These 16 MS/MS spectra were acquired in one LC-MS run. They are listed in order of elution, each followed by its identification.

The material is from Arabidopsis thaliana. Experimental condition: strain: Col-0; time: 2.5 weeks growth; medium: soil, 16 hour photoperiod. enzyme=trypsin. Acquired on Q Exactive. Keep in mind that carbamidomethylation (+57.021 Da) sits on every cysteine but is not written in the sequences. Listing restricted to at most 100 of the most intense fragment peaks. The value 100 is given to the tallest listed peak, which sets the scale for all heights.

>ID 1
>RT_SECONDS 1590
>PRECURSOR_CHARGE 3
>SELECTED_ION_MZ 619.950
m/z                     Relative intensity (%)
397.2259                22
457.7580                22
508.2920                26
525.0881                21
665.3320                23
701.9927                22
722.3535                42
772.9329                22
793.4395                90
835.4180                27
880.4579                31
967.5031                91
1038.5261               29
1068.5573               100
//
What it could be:
- (+42.01)-M(+15.99)EEENVTSSPSTPVHR [fairly confident, 90%]
Mods: acetylation on the N-terminus and oxidation on M1; Formula: C75H120N22O31S; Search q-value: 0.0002; Stretches of unproven order: M1-V6, P10-T12, P13-R16
Fragment ions:
y7^2	397.2259
y4	508.2920
y7	793.4395
y8	880.4579
y9	967.5031
y10	1068.5573

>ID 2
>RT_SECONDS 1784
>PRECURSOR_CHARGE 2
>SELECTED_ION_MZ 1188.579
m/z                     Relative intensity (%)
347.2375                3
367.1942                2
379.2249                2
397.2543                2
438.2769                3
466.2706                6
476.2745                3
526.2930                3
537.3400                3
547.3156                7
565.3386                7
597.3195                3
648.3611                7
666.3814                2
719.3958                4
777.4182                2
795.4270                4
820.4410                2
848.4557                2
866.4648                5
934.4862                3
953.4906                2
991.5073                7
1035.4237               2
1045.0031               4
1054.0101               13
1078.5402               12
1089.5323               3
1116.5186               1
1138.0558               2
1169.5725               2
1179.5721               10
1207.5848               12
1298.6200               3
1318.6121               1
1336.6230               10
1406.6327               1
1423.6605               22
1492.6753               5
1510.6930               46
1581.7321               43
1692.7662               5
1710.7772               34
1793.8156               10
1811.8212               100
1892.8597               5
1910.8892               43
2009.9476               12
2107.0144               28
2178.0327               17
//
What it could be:
- TPAPVVTEASSEESGNTATAESIK [confident, 99%]
Mods: none; Formula: C98H162N26O42; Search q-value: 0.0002; Stretches of unproven order: E21-K24
Fragment ions:
b4	367.1942
b5	466.2706
y4	476.2745
int(PVVTE)	526.2930
a6	537.3400
y5	547.3156
b6	565.3386
y6	648.3611
b7	666.3814
y7	719.3958
b8-18	777.4182
b8	795.4270
y8	820.4410
b9-18	848.4557
b9	866.4648
y9	934.4862
b10	953.4906
y10	991.5073
y21-18^2	1045.0031
y21^2	1054.0101
y11	1078.5402
y22^2	1089.5323
y23^2	1138.0558
b12	1169.5725
precursor-18^2	1179.5721
y12	1207.5848
b13	1298.6200
y13-18	1318.6121
y13	1336.6230
y14-17	1406.6327
y14	1423.6605
y15-18	1492.6753
y15	1510.6930
y16	1581.7321
y17-18	1692.7662
y17	1710.7772
y18-18	1793.8156
y18	1811.8212
y19-18	1892.8597
y19	1910.8892
y20	2009.9476
y21	2107.0144
y22	2178.0327

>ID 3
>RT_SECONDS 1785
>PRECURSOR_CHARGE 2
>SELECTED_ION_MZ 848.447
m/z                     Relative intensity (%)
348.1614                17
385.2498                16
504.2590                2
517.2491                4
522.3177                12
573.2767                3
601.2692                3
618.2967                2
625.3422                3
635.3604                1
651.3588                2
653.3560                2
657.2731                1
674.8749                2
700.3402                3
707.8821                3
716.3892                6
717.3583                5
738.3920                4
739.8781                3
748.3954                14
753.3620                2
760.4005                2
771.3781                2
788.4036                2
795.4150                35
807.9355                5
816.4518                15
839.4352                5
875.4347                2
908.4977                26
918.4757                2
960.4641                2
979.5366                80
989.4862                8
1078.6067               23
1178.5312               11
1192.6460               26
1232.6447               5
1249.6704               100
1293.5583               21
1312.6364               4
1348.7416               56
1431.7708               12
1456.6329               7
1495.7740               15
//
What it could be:
- TVM(+15.99)VGNVALGSEHPIR [confident, 99%]
Mods: oxidation on M3; Formula: C72H122N22O23S; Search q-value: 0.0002; Stretches of unproven order: T1-V2, H13-R16
Fragment ions:
b3	348.1614
b5	504.2590
y4	522.3177
b6-17	601.2692
b6	618.2967
y12^2	625.3422
y5	651.3588
y13^2	674.8749
b7-17	700.3402
y14-64^2	716.3892
b7	717.3583
y6	738.3920
y14-17^2	739.8781
y14^2	748.3954
b8-17	771.3781
b8	788.4036
y7	795.4150
precursor-64^2	816.4518
precursor-18^2	839.4352
y8	908.4977
y9	979.5366
y10	1078.6067
y11	1192.6460
y12-17	1232.6447
y12	1249.6704
y13	1348.7416
y14-64	1431.7708
y14	1495.7740
Another precursor seems to contribute: GLAYDTSDDQQDITR/2 at m/z 849.39, with y6 760.4005, y10 1178.5312, y11 1293.5583, y12 1456.6329

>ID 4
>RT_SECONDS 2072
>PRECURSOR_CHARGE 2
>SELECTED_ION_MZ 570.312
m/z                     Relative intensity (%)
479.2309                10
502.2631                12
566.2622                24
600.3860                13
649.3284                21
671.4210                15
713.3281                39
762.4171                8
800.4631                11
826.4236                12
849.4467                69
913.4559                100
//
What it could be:
- LISLFSGM(+15.99)QK [confident, 99%]
Mods: oxidation on M8; Formula: C51H86N12O15S; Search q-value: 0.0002; Stretches of unproven order: G7-K10
Fragment ions:
y4	479.2309
y5-64	502.2631
y5	566.2622
y6	713.3281
y7-64	762.4171
y7	826.4236
y8-64	849.4467
y8	913.4559

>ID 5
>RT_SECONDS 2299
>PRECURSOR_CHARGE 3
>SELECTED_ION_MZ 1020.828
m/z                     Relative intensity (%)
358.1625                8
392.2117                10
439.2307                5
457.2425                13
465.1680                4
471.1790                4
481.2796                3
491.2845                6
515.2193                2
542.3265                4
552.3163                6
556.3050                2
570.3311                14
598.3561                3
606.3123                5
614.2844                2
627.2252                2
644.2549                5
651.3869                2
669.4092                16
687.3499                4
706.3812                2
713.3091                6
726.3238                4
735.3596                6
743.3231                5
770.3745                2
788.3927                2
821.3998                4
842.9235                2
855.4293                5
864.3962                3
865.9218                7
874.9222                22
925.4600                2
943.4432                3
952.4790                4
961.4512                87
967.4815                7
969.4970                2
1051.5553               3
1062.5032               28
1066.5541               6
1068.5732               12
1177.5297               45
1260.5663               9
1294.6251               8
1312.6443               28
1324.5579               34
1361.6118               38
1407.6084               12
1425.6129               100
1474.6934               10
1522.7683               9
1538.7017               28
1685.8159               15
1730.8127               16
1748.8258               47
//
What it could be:
- AGASAVLVADNVDEPLITM(+15.99)DTPEEDVSSAK [confident, 99%]
Mods: oxidation on M19; Formula: C128H210N32O52S; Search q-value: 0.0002; Stretches of unproven order: A1-V6, V8-N11, D13-E14, P15-L16, S27-K30
Fragment ions:
y4	392.2117
b6-18	439.2307
b6	457.2425
int(TM(+15.99)DT)	465.1680
y5	491.2845
b7-18	552.3163
b7	570.3311
y6	606.3123
b8-18	651.3869
y13^2	713.3091
y7	735.3596
y16-64^2	842.9235
y8	864.3962
y16-18^2	865.9218
y16^2	874.9222
y9-18	943.4432
b11-17	952.4790
y9	961.4512
b11	969.4970
b12-17	1051.5553
y10	1062.5032
b12	1068.5732
y11	1177.5297
y12-64	1260.5663
b14-18	1294.6251
b14	1312.6443
y12	1324.5579
y13-64	1361.6118
y13-18	1407.6084
y13	1425.6129
y14-64	1474.6934
b16	1522.7683
y14	1538.7017
y16-18	1730.8127
y16	1748.8258

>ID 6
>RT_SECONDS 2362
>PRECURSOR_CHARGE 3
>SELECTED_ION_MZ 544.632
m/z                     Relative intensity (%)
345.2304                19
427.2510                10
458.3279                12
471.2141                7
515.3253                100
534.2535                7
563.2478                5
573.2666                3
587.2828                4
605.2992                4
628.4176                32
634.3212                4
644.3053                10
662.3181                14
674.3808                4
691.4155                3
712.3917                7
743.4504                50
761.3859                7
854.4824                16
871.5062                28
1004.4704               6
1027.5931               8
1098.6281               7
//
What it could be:
- FASEVAGVQDLGILGR [confident, 99%]
Mods: none; Formula: C72H118N20O23; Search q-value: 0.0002; Stretches of unproven order: F1-V5, G12-I13, L14-R16
Fragment ions:
y3	345.2304
y8-18^2	427.2510
y5	515.3253
b5	534.2535
b6-18	587.2828
b6	605.2992
y6	628.4176
a7	634.3212
b7-18	644.3053
b7	662.3181
y7	743.4504
b8	761.3859
y8-17	854.4824
y8	871.5062
b10	1004.4704
y10	1027.5931
y11	1098.6281

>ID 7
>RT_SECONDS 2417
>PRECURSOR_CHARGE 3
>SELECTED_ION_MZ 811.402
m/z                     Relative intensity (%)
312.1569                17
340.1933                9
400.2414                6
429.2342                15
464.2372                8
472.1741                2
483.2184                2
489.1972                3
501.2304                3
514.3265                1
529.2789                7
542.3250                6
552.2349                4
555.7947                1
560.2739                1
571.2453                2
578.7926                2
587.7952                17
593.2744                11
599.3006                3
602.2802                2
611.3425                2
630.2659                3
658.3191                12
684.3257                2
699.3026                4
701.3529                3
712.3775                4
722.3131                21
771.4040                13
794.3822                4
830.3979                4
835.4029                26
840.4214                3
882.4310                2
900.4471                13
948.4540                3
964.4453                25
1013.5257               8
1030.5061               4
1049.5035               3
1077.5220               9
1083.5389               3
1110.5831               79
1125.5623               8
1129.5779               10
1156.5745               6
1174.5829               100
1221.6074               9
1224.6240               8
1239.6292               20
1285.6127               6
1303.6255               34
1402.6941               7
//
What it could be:
- DTIVLSTGENVEPLEIEEAAM(+15.99)R [confident, 99%]
Mods: oxidation on M21; Formula: C102H170N26O40S; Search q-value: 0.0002; Stretches of unproven order: D1-V4, S6-N10, E18-R22
Fragment ions:
b3-18	312.1569
b4	429.2342
a5	514.3265
y5-64	529.2789
b5	542.3250
y10-64^2	555.7947
y10-18^2	578.7926
y10^2	587.7952
y5	593.2744
b6-18	611.3425
y6-64	658.3191
y6	722.3131
y7-64	771.4040
y7	835.4029
y8-64	900.4471
y8	964.4453
y9-64	1013.5257
b10	1030.5061
y9	1077.5220
y10-64	1110.5831
b11	1129.5779
y10-18	1156.5745
y10	1174.5829
y11-64	1239.6292
y11-18	1285.6127
y11	1303.6255
y12	1402.6941

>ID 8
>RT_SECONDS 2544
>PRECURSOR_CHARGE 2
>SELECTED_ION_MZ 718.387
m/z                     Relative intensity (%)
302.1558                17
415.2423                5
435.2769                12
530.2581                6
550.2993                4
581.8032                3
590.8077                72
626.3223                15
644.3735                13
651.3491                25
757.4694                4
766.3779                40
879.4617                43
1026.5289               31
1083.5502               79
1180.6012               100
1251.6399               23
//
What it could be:
- AIAPGFLDTDIFR [confident, 99%]
Mods: none; Formula: C67H102N16O19; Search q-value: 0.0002; Stretches of unproven order: A1-I2, I11-R13
Fragment ions:
y3	435.2769
y4	550.2993
y10-18^2	581.8032
y10^2	590.8077
y11^2	626.3223
y5	651.3491
y6	766.3779
y7	879.4617
y8	1026.5289
y9	1083.5502
y10	1180.6012
y11	1251.6399

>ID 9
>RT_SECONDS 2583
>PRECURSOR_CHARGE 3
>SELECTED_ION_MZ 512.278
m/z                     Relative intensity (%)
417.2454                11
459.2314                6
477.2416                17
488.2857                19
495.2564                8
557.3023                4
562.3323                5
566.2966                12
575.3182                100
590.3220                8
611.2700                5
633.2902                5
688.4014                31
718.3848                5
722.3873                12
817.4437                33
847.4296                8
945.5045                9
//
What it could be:
- TLFDLQEISAEIR [confident, 99%]
Mods: none; Formula: C68H111N17O23; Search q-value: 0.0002; Stretches of unproven order: T1-D4, E11-R13
Fragment ions:
y3	417.2454
b4-18	459.2314
b4	477.2416
y4	488.2857
y5-18	557.3023
y5	575.3182
b5	590.3220
y6	688.4014
b6	718.3848
y7	817.4437
b7	847.4296
y8	945.5045

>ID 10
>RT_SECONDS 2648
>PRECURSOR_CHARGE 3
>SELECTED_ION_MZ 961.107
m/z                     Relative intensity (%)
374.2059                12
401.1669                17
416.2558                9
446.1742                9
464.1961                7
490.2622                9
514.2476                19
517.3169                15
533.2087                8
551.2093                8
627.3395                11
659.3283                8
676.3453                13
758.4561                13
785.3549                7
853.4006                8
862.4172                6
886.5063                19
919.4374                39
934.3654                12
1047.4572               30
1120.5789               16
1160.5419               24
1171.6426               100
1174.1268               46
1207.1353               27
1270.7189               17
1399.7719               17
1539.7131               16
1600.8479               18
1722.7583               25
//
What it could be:
- HYYPDEELITSDEELQGWWSEVR [fairly confident, 90%]
Mods: none; Formula: C130H181N31O44; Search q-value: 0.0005; Stretches of unproven order: H1-Y3, P4-E7, T10-Q16, S20-R23
Fragment ions:
b3-18	446.1742
b3	464.1961
y4	490.2622
y5-17	659.3283
y5	676.3453
y6	862.4172
y7	919.4374
b7	934.3654
b8	1047.4572
b9	1160.5419

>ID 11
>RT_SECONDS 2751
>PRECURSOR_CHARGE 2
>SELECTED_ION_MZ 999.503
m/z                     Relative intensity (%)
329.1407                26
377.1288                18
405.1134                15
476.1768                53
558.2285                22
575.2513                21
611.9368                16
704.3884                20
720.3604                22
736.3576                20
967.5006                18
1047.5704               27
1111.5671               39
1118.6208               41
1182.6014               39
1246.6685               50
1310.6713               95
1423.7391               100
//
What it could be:
- VDNM(+15.99)VIQAIFM(+15.99)LDTLDK [fairly confident, 90%]
Mods: oxidation on M4 and oxidation on M11; Formula: C87H144N20O29S2; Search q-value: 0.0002; Stretches of unproven order: V1-N3, I9-M11, L12-K17
Fragment ions:
b3	329.1407
b4	476.1768
b5-17	558.2285
b5	575.2513
y6	704.3884
precursor-64^2	967.5006
y9-64	1047.5704
y9	1111.5671
y10	1182.6014
y11-64	1246.6685
y11	1310.6713
y12	1423.7391

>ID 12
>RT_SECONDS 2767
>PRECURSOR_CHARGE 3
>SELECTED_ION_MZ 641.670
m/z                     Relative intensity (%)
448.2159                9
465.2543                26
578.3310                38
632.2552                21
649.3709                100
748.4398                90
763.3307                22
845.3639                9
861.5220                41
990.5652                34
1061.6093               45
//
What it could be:
- FDGNSELVAELVALNGFK [fairly confident, 90%]
Mods: none; Formula: C87H135N21O28; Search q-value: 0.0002; Stretches of unproven order: F1-L7, N15-K18
Fragment ions:
y4-17	448.2159
y4	465.2543
y5	578.3310
y6	649.3709
y7	748.4398
b7	763.3307
b8-17	845.3639
y8	861.5220
y9	990.5652
y10	1061.6093

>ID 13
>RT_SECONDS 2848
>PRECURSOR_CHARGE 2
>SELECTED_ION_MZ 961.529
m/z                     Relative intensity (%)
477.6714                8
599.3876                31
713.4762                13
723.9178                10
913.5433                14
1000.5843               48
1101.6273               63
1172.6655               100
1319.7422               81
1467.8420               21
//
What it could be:
- GLLGDFFATSSNLPTLIR [fairly confident, 90%]
Mods: none; Formula: C88H140N22O26; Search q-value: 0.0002; Stretches of unproven order: G1-F6, S11-L13, P14-R18
Fragment ions:
y5	599.3876
y8	913.5433
y9	1000.5843
y10	1101.6273
y11	1172.6655
y12	1319.7422

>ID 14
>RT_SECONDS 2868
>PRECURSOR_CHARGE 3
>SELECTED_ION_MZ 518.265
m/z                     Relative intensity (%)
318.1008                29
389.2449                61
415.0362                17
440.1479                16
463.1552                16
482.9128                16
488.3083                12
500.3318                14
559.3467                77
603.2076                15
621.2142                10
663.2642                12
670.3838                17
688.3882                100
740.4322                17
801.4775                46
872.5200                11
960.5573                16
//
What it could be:
- DDSYLSALEAVLEK [fairly confident, 90%]
Mods: none; Formula: C68H109N15O26; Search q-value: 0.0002; Stretches of unproven order: D1-S3, Y4-S6, L12-K14
Fragment ions:
b3	318.1008
y3	389.2449
b4-18	463.1552
y4	488.3083
y5	559.3467
b6-18	663.2642
y6-18	670.3838
y6	688.3882
y7	801.4775
y8	872.5200

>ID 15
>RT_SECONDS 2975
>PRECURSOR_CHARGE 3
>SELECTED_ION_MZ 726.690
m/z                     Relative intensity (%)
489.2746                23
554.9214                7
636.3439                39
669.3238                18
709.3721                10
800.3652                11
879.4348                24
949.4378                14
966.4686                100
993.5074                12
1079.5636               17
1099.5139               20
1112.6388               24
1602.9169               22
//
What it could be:
- QGDPLTGMLDALSNEFSVQR [fairly confident, 90%]
Mods: none; Formula: C92H148N26O33S; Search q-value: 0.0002; Stretches of unproven order: Q1-G7, L9-A11, N14-E15, F16-R20
Fragment ions:
y5	636.3439
b7	669.3238
b8	800.3652
y7	879.4348
y8-17	949.4378
y8	966.4686
b11	1099.5139

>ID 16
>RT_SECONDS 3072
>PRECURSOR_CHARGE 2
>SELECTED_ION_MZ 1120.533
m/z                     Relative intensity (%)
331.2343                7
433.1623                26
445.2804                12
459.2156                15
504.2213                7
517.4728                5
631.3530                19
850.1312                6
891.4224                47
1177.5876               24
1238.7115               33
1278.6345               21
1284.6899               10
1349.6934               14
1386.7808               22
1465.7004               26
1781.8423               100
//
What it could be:
- (-17.03)-QVFTPGYDATSCWLWNLAK [fairly confident, 90%]
Mods: cyclisation to pyroglutamate on the N-terminus; Formula: C105H146N24O29S; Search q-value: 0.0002; Stretches of unproven order: Q1-T4, P5-D8, S11-L14, L17-K19
Fragment ions:
y3	331.2343
y4	445.2804
y5	631.3530
y15^2	891.4224
y9	1177.5876
y10	1278.6345
y11	1349.6934
y15	1781.8423